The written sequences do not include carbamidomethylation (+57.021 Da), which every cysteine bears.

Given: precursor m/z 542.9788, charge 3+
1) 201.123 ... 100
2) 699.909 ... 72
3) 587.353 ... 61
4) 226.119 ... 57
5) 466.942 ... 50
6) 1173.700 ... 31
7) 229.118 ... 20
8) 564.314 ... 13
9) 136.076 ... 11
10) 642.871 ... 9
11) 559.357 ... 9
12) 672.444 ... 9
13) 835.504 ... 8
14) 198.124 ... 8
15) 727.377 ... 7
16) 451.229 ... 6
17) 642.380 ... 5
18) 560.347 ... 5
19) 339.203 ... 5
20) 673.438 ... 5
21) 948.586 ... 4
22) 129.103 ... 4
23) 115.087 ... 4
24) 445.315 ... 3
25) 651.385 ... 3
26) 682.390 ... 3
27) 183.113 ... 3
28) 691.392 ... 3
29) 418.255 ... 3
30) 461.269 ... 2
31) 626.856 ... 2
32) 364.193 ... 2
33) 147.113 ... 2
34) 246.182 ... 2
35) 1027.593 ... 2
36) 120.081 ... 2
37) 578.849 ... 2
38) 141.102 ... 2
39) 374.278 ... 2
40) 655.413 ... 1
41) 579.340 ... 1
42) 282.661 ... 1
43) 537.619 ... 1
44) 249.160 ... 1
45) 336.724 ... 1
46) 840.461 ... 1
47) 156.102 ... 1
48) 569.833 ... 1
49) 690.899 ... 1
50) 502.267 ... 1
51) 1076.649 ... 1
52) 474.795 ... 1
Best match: DLPQPQIYLNAKVK [99%]
Modified residues: none
Error: +0.3 ppm
Share of listed intensity explained: 91%
Observed mass: 1625.915 Da
Fragment ions:
1) 201.123 ... 100 [a2]
2) 699.909 ... 72 [y12 2+]
3) 587.353 ... 61 [y10 2+]
4) 226.119 ... 57 [int PQ]
5) 466.942 ... 50 [y12 3+]
6) 1173.700 ... 31 [y10]
7) 229.118 ... 20 [b2]
8) 564.314 ... 13 [int PQPQI]
9) 136.076 ... 11 [Y immonium]
10) 642.871 ... 9 [y11-NH3 2+]
11) 559.357 ... 9 [y5]
12) 672.444 ... 9 [y6]
13) 835.504 ... 8 [y7]
14) 198.124 ... 8 [int PQ-CO]
15) 727.377 ... 7 [int PQPQIY]
16) 451.229 ... 6 [int PQPQ]
17) 642.380 ... 5 [n/a]
18) 560.347 ... 5 [n/a]
19) 339.203 ... 5 [int LPQ]
20) 673.438 ... 5 [n/a]
21) 948.586 ... 4 [y8]
22) 129.103 ... 4 [y1-H2O]
23) 115.087 ... 4 [n/a]
24) 445.315 ... 3 [y4]
25) 651.385 ... 3 [y11 2+]
26) 682.390 ... 3 [n/a]
27) 183.113 ... 3 [n/a]
28) 691.392 ... 3 [y12-NH3 2+]
29) 418.255 ... 3 [y7 2+]
30) 461.269 ... 2 [n/a]
31) 626.856 ... 2 [n/a]
32) 364.193 ... 2 [n/a]
33) 147.113 ... 2 [y1]
34) 246.182 ... 2 [y2]
35) 1027.593 ... 2 [n/a]
36) 120.081 ... 2 [n/a]
37) 578.849 ... 2 [n/a]
38) 141.102 ... 2 [n/a]
39) 374.278 ... 2 [y3]
40) 655.413 ... 1 [y6-NH3]
41) 579.340 ... 1 [n/a]
42) 282.661 ... 1 [n/a]
43) 537.619 ... 1 [n/a]
44) 249.160 ... 1 [n/a]
45) 336.724 ... 1 [y6 2+]
46) 840.461 ... 1 [n/a]
47) 156.102 ... 1 [n/a]
48) 569.833 ... 1 [n/a]
49) 690.899 ... 1 [n/a]
50) 502.267 ... 1 [int PQIY]
51) 1076.649 ... 1 [y9]
52) 474.795 ... 1 [y8 2+]

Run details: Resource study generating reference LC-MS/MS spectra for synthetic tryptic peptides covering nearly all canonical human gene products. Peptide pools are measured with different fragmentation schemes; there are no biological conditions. The peptide ions were fragmented by HCD. Source: synthetic peptides.